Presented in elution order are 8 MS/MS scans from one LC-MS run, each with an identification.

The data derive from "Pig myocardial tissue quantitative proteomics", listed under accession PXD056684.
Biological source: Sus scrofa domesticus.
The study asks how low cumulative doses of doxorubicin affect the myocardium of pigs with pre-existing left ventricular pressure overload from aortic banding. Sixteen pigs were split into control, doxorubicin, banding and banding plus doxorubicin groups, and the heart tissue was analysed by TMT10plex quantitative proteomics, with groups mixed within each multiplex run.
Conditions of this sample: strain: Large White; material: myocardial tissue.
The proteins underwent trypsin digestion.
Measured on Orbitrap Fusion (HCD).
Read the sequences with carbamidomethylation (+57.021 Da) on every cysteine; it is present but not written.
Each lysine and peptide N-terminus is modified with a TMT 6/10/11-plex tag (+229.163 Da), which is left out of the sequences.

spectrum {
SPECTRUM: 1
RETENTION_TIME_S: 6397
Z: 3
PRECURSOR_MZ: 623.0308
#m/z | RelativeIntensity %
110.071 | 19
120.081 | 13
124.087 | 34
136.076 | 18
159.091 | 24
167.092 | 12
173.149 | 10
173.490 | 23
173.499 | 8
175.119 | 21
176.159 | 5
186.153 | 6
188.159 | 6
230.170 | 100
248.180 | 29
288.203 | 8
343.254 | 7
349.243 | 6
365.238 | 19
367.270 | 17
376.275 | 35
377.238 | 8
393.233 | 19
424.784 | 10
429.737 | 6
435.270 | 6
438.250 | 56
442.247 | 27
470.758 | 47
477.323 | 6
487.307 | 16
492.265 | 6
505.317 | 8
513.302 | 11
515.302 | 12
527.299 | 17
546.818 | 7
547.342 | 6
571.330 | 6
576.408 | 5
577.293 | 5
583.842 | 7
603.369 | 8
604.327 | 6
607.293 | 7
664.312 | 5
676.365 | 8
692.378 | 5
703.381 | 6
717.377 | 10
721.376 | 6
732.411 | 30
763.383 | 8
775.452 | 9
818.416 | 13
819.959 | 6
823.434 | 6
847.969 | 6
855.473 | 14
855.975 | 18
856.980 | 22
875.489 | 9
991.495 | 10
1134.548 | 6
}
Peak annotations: imm. F (120.081), intact tag (230.170), a1 (349.243), y2++ (367.270), y1 (376.275), b1 (377.238), y3++ (424.784), y5++ (546.818), b3 (547.342), y6++ (604.327), b5 (775.452), b8 (1134.548)
First choice: FGLLDEDDKK [90%]
Chemical formula: C76[13C]12H142N15[15N]3O25
Precursor mass error: -0.1 ppm
Explained intensity: 24%

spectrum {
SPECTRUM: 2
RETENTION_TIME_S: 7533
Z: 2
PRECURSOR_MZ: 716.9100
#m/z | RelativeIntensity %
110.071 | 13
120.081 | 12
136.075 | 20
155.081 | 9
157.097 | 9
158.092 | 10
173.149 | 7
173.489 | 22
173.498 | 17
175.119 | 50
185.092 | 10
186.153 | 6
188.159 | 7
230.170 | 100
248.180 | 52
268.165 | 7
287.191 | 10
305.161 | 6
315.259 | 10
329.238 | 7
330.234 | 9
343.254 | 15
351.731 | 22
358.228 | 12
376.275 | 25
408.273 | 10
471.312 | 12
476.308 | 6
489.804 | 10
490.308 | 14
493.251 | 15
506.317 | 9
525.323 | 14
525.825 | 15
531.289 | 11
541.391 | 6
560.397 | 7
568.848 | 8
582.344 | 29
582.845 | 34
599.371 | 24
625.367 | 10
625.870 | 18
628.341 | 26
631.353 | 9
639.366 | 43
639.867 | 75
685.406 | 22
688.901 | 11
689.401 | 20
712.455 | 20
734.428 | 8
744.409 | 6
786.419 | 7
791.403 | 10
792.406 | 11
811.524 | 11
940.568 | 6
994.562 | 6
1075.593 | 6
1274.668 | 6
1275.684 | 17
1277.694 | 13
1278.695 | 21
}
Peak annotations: imm. F (120.081), y1-NH3 (158.092), y1 (175.119), intact tag (230.170), b1 (287.191), y2-NH3 (305.161), a2 (330.234), b2 (358.228), b3 (471.312), y4 (493.251), b4-NH3 (582.344), b4 (599.371), b5 (712.455), b6 (811.524), b7 (940.568), y9 (1075.593)
First choice: GALQLVEGNFR [99%]
Chemical formula: C61[13C]4H106N17[15N]O18
Precursor mass error: +1.2 ppm
Explained intensity: 31%

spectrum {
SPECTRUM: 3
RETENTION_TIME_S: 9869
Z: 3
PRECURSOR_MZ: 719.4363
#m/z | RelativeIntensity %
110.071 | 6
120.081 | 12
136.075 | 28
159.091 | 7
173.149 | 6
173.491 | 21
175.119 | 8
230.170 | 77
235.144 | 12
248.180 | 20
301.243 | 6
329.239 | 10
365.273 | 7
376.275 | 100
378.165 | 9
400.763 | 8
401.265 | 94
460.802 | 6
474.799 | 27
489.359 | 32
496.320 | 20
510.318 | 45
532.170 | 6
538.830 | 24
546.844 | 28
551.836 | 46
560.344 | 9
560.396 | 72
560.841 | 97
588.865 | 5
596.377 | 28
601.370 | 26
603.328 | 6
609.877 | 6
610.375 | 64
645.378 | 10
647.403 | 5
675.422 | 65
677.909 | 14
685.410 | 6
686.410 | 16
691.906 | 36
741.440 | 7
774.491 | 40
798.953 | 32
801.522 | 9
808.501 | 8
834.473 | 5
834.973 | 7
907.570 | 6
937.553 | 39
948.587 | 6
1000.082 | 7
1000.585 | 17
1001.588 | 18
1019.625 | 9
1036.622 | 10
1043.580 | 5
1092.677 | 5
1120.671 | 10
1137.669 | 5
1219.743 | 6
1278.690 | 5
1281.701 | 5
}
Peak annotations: imm. F (120.081), imm. Y (136.075), intact tag (230.170), a1 (301.243), b1 (329.239), y1 (376.275), internal-YVD (378.165), b3++ (401.265), b4++ (474.799), y2 (489.359), b5++ (510.318), b6-H2O++ (551.836), y3 (560.396), b6++ (560.841), b7-H2O++ (601.370), b7++ (610.375), y4 (675.422), b8++ (691.906), b9++ (741.440), y5 (774.491), b10++ (798.953), b3 (801.522), b11++ (834.473), b11++ iso1 (834.973), y6 (937.553), b4 (948.587), b5 (1019.625), y7 (1036.622), a6 (1092.677), b6 (1120.671), y8 (1137.669), b7 (1219.743)
First choice: VKDFATVYVDAIK [99%]
Chemical formula: C93[13C]12H169N18[15N]3O26
Precursor mass error: +0.4 ppm
Explained intensity: 74%

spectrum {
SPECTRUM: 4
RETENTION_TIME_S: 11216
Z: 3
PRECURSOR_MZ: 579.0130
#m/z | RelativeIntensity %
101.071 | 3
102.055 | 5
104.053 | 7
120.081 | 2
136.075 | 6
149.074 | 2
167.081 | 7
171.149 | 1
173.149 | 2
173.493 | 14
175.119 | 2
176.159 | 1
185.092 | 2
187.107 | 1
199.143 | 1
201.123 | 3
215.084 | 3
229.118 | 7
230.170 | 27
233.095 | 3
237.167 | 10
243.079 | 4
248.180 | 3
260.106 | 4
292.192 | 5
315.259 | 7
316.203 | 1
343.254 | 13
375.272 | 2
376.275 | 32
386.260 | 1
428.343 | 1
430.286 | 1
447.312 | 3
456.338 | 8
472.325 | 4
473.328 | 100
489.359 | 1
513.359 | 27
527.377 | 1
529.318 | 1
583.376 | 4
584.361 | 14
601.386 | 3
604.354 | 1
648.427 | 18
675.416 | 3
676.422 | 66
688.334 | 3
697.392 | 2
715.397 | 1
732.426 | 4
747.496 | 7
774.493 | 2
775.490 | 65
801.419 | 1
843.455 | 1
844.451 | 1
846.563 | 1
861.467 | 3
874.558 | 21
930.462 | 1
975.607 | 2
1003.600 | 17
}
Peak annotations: imm. Q (101.071), imm. E (102.055), imm. M (104.053), imm. Y (136.075), internal-VV-CO (171.149), internal-VV (199.143), internal-VE-CO (201.123), internal-VE (229.118), intact tag (230.170), y2++ (237.167), internal-MQ (260.106), a1 (315.259), b1 (343.254), y1 (376.275), a2 (428.343), b2 (456.338), y2 (473.328), b3 (513.359), y3-H2O (583.376), y3-NH3 (584.361), y3 (601.386), a4 (648.427), b4 (676.422), y4-NH3 (715.397), y4 (732.426), a5 (747.496), b5 (775.490), y5-H2O (843.455), a6 (846.563), y5 (861.467), b6 (874.558), a7 (975.607), b7 (1003.600)
First choice: ILGYVVEMQPK [99%]
Chemical formula: C75[13C]8H137N15[15N]2O20S
Precursor mass error: +0.9 ppm
Explained intensity: 86%

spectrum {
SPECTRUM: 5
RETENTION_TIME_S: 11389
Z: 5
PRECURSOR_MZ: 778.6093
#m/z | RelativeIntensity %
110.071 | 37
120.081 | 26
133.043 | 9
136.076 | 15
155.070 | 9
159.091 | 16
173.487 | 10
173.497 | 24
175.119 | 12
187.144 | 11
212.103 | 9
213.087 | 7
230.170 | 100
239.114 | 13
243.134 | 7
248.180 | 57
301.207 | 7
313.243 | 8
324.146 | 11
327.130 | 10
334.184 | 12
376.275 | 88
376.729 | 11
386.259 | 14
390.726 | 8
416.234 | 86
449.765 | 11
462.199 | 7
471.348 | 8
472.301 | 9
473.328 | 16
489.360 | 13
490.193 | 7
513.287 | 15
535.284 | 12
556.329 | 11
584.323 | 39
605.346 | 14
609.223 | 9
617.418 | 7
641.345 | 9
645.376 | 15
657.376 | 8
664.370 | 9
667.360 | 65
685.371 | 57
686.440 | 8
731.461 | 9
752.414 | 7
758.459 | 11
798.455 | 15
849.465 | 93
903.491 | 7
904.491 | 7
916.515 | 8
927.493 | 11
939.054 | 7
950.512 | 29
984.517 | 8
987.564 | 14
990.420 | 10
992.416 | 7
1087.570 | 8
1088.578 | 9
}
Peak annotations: imm. H (110.071), imm. F (120.081), imm. C(cam) (133.043), imm. Y (136.076), imm. W (159.091), internal-DP (213.087), intact tag (230.170), internal-HT (239.114), internal-IE (243.134), b1 (301.207), internal-WH (324.146), internal-PDN (327.130), y1 (376.275), b2 (416.234), internal-LK (471.348), internal-PDNY (490.193), b3 (513.287), y7-H2O++ (535.284), a4 (556.329), b4 (584.323), y3 (605.346), a5 (657.376), b5-H2O (667.360), b5 (685.371), internal-SQLK (686.440), y4 (752.414), b6 (798.455), y5 (849.465), b7 (927.493), y6 (950.512), b8 (984.517), y7 (1087.570), y7 iso1 (1088.578)
First choice: ADPATIEGCSQLKPDNYLLAWHTPFNDK [99%]
Chemical formula: C167[13C]12H273N40[15N]3O51S
Precursor mass error: -0.6 ppm
Explained intensity: 70%

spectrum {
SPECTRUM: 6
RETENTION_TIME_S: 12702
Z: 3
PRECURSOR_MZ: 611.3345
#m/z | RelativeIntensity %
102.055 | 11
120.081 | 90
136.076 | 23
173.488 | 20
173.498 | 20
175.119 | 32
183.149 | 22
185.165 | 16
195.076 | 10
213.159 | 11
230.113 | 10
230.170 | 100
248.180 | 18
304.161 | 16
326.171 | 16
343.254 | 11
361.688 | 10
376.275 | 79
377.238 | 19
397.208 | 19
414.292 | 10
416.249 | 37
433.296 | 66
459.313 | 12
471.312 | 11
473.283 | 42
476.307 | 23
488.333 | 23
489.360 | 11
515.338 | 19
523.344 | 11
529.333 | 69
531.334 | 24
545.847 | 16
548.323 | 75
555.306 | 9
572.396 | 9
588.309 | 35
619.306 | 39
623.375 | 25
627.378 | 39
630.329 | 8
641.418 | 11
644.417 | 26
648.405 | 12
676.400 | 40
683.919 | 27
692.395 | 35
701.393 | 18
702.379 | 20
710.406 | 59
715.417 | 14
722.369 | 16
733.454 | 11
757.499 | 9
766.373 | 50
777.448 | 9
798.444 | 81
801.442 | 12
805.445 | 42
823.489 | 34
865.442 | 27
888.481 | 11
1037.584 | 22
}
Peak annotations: imm. E (102.055), imm. F (120.081), y1 (175.119), intact tag (230.170), internal-PLD (326.171), internal-PLDA (397.208), b1 (416.249), y4 (473.283), b2 (529.333), y5 (588.309), a3 (648.405), b3 (676.400), y6 (701.393), a4 (777.448), y7 (798.444), b4 (805.445), b5-H2O (888.481)
First choice: WLFETQPLDAINR [99%]
Chemical formula: C82[13C]4H131N20[15N]O23
Precursor mass error: -0.8 ppm
Explained intensity: 38%

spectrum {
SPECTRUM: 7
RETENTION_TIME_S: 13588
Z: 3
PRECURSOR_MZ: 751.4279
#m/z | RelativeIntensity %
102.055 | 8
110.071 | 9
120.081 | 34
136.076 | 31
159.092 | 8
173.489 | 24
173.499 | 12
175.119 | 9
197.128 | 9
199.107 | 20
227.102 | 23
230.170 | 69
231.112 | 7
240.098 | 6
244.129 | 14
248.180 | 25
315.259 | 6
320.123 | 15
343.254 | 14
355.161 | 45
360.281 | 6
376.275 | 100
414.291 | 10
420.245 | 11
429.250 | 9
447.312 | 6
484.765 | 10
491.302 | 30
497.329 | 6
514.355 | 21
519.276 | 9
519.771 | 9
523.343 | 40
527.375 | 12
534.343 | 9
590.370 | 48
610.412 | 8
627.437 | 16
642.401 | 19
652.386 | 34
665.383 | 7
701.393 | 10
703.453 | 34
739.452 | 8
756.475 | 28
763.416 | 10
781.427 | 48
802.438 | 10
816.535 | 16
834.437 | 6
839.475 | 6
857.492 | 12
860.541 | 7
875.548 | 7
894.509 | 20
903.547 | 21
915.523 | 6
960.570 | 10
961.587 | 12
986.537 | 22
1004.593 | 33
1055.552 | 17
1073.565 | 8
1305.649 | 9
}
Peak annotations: imm. E (102.055), imm. Y (136.076), intact tag (230.170), y1 (376.275), b2 (414.291), y2 (491.302), b3 (527.375), y3 (590.370), b4 (642.401), y4 (703.453), y5 (816.535), b6-H2O (839.475), b6 (857.492), b7 (986.537), b8-H2O (1055.552), b8 (1073.565), b10-H2O (1305.649)
First choice: AIIDNTESYSLLIVDK [98%]
Chemical formula: C96[13C]8H172N20[15N]2O32
Precursor mass error: -4.4 ppm
Explained intensity: 39%

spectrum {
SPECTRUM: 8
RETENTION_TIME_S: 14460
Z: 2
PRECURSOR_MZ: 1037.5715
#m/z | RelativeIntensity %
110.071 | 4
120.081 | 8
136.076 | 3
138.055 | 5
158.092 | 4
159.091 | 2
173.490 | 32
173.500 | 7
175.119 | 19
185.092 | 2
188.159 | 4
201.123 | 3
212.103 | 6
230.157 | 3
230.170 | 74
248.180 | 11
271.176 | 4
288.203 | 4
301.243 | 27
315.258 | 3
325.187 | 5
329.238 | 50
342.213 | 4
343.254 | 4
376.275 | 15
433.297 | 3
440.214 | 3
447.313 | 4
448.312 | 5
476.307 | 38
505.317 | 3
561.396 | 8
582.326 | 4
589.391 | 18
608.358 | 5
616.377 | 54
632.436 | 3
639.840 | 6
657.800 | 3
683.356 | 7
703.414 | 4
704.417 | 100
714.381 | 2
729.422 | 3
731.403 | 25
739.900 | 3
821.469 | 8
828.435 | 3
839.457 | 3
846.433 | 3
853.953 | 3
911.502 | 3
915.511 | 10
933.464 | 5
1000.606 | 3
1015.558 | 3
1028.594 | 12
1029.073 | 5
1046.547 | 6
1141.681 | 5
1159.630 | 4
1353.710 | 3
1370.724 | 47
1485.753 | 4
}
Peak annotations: imm. F (120.081), y1-NH3 (158.092), y1 (175.119), internal-LS (201.123), internal-PN (212.103), intact tag (230.170), y2-NH3 (271.176), y2 (288.203), a1 (301.243), internal-PNI (325.187), b1 (329.238), y3-NH3 (342.213), internal-LDPN (440.214), a2 (448.312), b2 (476.307), a3 (561.396), b3 (589.391), y6 (616.377), b4 (704.417), y7-NH3 (714.381), y7 (731.403), y8 (846.433), b6 (915.511), y9 (933.464), a7 (1000.606), b7 (1028.594), y10 (1046.547), b8 (1141.681), y11 (1159.630), y13-NH3 (1353.710), y13 (1370.724), y14 (1485.753)
First choice: VFLDPNILSDDGTVALR [99%]
Chemical formula: C90[13C]4H153N22[15N]O29
Precursor mass error: -1.2 ppm
Explained intensity: 77%